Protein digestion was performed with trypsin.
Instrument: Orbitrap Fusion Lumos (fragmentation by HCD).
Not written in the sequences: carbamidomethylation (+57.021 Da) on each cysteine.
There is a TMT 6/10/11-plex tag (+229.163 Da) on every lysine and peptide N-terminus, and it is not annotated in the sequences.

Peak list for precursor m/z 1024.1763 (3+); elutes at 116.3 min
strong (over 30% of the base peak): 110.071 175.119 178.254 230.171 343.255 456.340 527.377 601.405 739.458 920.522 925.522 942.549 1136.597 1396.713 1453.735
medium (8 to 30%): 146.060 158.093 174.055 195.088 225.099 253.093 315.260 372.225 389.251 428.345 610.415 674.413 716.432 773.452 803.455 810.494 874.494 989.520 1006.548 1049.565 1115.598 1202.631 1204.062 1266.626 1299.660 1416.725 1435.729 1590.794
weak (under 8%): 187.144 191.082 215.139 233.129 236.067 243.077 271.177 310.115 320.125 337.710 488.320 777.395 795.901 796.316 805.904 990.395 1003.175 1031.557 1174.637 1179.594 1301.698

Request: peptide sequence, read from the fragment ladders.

The precursor, m/z 1024.1763 with charge state 3+, has neutral mass 3069.507 Da.

Reading the y ions from the C-terminus, with water plus a proton (19.018) as the start:
y1 175.119: +156.101 = R
y3 389.251: +214.132 = a gap (could be L/I + T, in either order)
y4 488.320: +99.069 = V
y5 601.405: +113.085 = L/I
y6 716.432: +115.027 = D
y7 773.452: +57.020 = G
y8 920.522: +147.070 = F
y9 1049.565: +129.043 = E
y10 1136.597: +87.032 = S
y11 1299.660: +163.063 = Y
y12 1396.713: +97.053 = P
y13 1453.735: +57.022 = G
y14 1590.794: +137.059 = H
Step from the final y ion to the whole peptide (MH+): 1479.72 = unidentified residues

The b ions, taken from the N-terminus, build up from a proton (1.007):
b1 343.255: +342.248 = L/I with the terminal +229.16
b2 456.340: +113.085 = L/I
b3 527.377: +71.037 = A
b4 674.413: +147.036 = M(+15.99)
b5 803.455: +129.042 = E
b6 874.494: +71.039 = A
b7 989.520: +115.026 = D
b8 1179.594: +190.074 = W(+3.99)
b9 1266.626: +87.032 = S

Joining the ladders at b 1266.626 and y 1590.794: 214.10 = a gap (could be D + V, in either order)

Result: LLAM[Oxidation]EADW[Trp->Kynurenin]S{214.10}HGPYSEFGDLV{214.132}R, incomplete where a mass is shown. L is written for L/I.

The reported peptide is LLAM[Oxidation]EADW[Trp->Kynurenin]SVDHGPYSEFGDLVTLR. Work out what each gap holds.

214.10 Da is VD, whose residues add up to 214.095.
214.132 Da is TL, whose residues add up to 214.132.
Its calculated mass is 3069.496 Da, and the precursor gives 3069.507.

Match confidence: 90%
Labelled peaks: {"immonium H": 110.071, "y1-NH3": 158.093, "y1": 175.119, "internal TL-CO": 187.144, "internal HG": 195.088, "internal TL": 215.139, "internal DH-CO": 225.099, "whole tag": 230.171, "internal DH": 253.093, "y2-NH3": 271.177, "internal DHG": 310.115, "a1": 315.260, "internal FGD": 320.125, "b1": 343.255, "y3-NH3": 372.225, "y3": 389.251, "a2": 428.345, "b2": 456.340, "y4": 488.320, "b3": 527.377, "y5": 601.405, "b4-CH4SO": 610.415, "b4": 674.413, "y6": 716.432, "b5-CH4SO": 739.458, "y7": 773.452, "y14²⁺": 795.901, "b5": 803.455, "b6-CH4SO": 810.494, "b6": 874.494, "y8": 920.522, "b7-CH4SO": 925.522, "b7": 989.520, "y9-H2O": 1031.557, "y9": 1049.565, "b8-CH4SO": 1115.598, "y10": 1136.597, "b8": 1179.594, "b9-CH4SO": 1202.631, "b9": 1266.626, "y11": 1299.660, "b10-CH4SO": 1301.698, "y12": 1396.713, "b11-CH4SO": 1416.725, "y13-H2O": 1435.729, "y13": 1453.735, "y14": 1590.794}